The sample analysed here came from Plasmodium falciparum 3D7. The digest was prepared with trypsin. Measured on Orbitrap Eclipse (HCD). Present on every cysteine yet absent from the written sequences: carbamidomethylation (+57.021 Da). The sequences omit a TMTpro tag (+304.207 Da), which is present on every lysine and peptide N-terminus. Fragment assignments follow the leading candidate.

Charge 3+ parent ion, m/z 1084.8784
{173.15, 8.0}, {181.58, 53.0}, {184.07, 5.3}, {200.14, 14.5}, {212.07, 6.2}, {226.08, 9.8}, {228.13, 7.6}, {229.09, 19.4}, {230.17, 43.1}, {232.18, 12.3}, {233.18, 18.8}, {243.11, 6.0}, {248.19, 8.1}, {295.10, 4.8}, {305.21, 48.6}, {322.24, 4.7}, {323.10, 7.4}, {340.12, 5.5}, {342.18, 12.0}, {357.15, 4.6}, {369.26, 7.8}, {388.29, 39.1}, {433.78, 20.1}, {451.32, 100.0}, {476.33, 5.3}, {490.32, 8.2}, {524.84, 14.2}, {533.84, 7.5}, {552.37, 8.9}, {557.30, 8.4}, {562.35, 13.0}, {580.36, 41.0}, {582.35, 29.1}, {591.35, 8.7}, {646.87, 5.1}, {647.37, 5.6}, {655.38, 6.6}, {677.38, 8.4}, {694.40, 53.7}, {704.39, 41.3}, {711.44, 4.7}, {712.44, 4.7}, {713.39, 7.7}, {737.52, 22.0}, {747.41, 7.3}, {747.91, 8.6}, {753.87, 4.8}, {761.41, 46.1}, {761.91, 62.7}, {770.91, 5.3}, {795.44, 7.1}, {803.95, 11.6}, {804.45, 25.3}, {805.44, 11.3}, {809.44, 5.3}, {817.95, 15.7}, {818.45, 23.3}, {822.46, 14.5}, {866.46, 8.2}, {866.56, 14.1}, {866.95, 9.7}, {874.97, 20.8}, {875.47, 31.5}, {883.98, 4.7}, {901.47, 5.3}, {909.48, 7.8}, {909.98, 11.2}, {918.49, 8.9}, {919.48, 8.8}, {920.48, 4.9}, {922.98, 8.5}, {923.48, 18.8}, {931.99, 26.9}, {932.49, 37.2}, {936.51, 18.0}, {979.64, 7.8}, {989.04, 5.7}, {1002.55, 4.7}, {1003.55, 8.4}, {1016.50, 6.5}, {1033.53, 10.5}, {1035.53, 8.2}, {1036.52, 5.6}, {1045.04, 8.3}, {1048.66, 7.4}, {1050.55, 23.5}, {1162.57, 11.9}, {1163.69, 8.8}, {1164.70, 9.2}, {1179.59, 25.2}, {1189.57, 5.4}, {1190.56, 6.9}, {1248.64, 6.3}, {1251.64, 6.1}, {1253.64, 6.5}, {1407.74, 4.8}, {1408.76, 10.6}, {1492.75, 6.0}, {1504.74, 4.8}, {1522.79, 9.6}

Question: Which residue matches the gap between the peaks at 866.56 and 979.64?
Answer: The distance between the peaks is 113.08, which fits the residue mass of leucine or isoleucine (L/I), 113.08.

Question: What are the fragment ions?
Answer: 451.32 y(1) +K | 580.36 y(2) +E | 694.40 y(3) +N | 822.46 y(4) +Q | 936.51 y(5) +N | 1050.55 y(6) +N | 1179.59 y(7) +E | 737.52 b(1) +K | 369.26 b(1)++ | 866.56 b(2) +E | 433.78 b(2)++ | 979.64 b(3) +L | 490.32 b(3)++ | 562.35 y(2)-H2O | 677.38 y(3)-NH3 | 804.45 y(4)-H2O | 805.44 y(4)-NH3 | 918.49 y(5)-H2O | 919.48 y(5)-NH3 | 1033.53 y(6)-NH3 | 1162.57 y(7)-NH3 | 1048.66 b(4)-H3PO4 | 524.84 b(4)-H3PO4++ | 1163.69 b(5)-H3PO4 | 582.35 b(5)-H3PO4++ | 646.87 b(6)-H3PO4++ | 704.39 b(7)-H3PO4++ | 761.41 b(8)-H3PO4++ | 817.95 b(9)-H3PO4++ | 874.97 b(10)-H3PO4++ | 931.99 b(11)-H3PO4++ | 200.14 int(NL-CO) | 228.13 int(NL) | 229.09 int(NN) | 243.11 int(NQ) | 342.18 int(NLN) | 357.15 int(NNQ) | 305.21 cleaved tag | 647.37 b(6)-H3PO4++ isotope | 761.91 b(8)-H3PO4++ isotope | 818.45 b(9)-H3PO4++ isotope | 875.47 b(10)-H3PO4++ isotope | 932.49 b(11)-H3PO4++ isotope | 1164.70 b(5)-H3PO4 isotope

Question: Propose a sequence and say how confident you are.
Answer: KELS(ph)DEDNLNNIENNQNEK, firm

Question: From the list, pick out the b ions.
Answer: b1, b2 and b3.

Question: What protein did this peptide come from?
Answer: SRAP domain-containing protein, putative (PF3D7_1202100.2, A0A144A1V5), residues 267 to 285.